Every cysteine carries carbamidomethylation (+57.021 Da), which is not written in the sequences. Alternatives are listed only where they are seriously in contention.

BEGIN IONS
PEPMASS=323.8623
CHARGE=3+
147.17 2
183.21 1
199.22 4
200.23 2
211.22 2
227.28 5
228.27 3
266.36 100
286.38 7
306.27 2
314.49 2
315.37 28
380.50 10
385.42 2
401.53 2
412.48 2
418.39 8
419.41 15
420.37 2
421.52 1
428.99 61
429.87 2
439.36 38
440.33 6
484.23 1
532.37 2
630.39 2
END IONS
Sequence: LPLDIRDK (prob. 0.98)
Theoretical neutral mass: 968.5655 Da
Explained intensity: 76%
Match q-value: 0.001
Observed mass: 968.565 Da
Order taken from the database: L3-D4, R6-D7
Fragment annotation:
- y4(2+), 266.36
- y7(2+), 428.99
- b4, 439.36
- y6(2+), 380.50
- y3, 418.39
- y7(3+), 286.38
- b4+i, 440.33
- b7(2+), 412.48
- y1, 147.17
- b3-H2O, 306.27

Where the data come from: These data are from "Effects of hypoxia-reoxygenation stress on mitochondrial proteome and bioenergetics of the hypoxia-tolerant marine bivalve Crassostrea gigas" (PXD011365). The material is from Magallana gigas. Sample details: material: gill mitochondria; extract: phosphoprotein-enriched mitochondrial proteins. Digest: trypsin. Expect fragment mass errors of up to 0.5 m/z.